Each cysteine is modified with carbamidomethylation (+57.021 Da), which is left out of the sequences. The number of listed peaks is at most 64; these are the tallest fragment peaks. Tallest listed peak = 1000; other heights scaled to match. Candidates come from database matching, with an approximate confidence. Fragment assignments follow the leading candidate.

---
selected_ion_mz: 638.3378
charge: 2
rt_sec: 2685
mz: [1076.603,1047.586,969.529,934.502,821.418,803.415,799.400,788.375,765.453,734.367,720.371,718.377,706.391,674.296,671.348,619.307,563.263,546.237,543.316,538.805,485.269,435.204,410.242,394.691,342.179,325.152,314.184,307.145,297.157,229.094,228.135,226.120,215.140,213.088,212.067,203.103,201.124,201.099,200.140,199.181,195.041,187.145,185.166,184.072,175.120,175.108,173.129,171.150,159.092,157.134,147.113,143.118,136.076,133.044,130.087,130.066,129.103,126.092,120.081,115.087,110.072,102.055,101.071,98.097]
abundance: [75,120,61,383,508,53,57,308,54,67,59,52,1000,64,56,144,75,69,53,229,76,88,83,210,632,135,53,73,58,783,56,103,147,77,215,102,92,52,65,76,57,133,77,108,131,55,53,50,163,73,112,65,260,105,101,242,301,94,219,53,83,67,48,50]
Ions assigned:
mz,ion
175.12,y1 +R
706.39,y6
821.42,y7 +D
934.50,y8 +I
1047.59,y9 +L
229.09,b2 +NN
342.18,b3 +L
803.42,y7-H2O
212.07,b2-NH3
325.15,b3-NH3
201.10,a2
314.18,a3
173.13,int SL-CO
200.14,int NL-CO
201.12,int SL
213.09,int DP
228.14,int NL
136.08,Imm-Y
Best candidate: NNLIDPSLYAR 0.99
Modified residues: none
Calculated monoisotopic mass: 1274.6619 Da
Error: -0.7 ppm
Intensity explained: 50%
Bond coverage: 5 of 10
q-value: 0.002
Measured neutral mass: 1274.661 Da

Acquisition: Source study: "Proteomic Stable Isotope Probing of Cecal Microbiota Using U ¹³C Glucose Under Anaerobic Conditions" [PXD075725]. Proteomic stable isotope probing was used to identify active members of mouse cecal microbiota that assimilate carbon from glucose. Cecal microbiota were incubated anaerobically in deoxygenated M9 medium with 100% U-13C glucose, and proteins were analysed by metaproteomics to measure 13C incorporation. The sample: organism: mouse cecal microbiota; treatment: 100% U-13C glucose labelling; medium: deoxygenated M9 medium with 0.3 g/L sodium thioglycolate; setting: anaerobic incubation. Protein digestion was performed with trypsin. These are HCD spectra acquired on Orbitrap Fusion Lumos.